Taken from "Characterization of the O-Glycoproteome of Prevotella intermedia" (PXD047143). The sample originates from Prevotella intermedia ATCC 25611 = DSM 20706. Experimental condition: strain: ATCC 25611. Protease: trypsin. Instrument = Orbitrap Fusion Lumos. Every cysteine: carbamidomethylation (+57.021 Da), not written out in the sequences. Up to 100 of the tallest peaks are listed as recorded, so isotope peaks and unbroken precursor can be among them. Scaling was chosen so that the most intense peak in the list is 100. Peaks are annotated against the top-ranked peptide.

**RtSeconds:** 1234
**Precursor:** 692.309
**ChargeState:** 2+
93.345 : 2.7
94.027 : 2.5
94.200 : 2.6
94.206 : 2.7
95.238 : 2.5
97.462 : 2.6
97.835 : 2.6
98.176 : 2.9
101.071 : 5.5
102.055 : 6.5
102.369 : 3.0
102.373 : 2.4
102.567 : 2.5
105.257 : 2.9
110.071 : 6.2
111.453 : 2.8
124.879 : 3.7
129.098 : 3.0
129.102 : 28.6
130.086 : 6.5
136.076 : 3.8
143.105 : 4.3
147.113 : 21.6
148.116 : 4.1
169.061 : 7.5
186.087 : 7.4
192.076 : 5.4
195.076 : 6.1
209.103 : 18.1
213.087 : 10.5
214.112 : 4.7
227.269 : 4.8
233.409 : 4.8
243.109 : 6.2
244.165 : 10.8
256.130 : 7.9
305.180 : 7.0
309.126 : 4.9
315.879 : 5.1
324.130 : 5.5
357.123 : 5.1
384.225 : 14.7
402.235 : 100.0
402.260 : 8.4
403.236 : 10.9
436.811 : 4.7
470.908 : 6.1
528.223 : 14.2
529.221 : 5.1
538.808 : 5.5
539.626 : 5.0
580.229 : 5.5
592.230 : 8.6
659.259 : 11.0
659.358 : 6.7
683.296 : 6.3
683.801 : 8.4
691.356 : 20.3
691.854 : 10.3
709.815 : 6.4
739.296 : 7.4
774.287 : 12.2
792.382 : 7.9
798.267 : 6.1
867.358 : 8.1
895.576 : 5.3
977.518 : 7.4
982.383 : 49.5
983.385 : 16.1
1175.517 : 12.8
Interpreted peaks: 101.071 -> immonium Q, 110.071 -> immonium H, 129.102 -> y1-H2O, 130.086 -> y1-NH3, 147.113 -> y1, 148.116 -> y1 13C, 209.103 -> b2, 213.087 -> int(DP), 256.130 -> int(PGT), 305.180 -> y3, 324.130 -> b3, 384.225 -> y4-H2O, 402.235 -> y4, 403.236 -> y4 13C, 528.223 -> int(HFQD), 529.221 -> int(HFQD) 13C, 592.230 -> b5, 683.296 -> prec-H2O++, 683.801 -> prec-NH3++, 739.296 -> b6, 792.382 -> y7, 867.358 -> b7, 982.383 -> b8, 983.385 -> b8 13C, 1175.517 -> y10
Top candidate: AHDMHFQDPGTK
Match confidence: secure
Modifications: none
Formula: C59H86N18O19S
Theoretical neutral mass: 1382.6037 Da
Explained intensity: 61%
Bonds covered: 8 of 11
Neutral mass: 1382.603 Da
Peptide ends: one end was not made by the enzyme
Order not shown by the fragments: A1-H2, M4-H5, G10-T11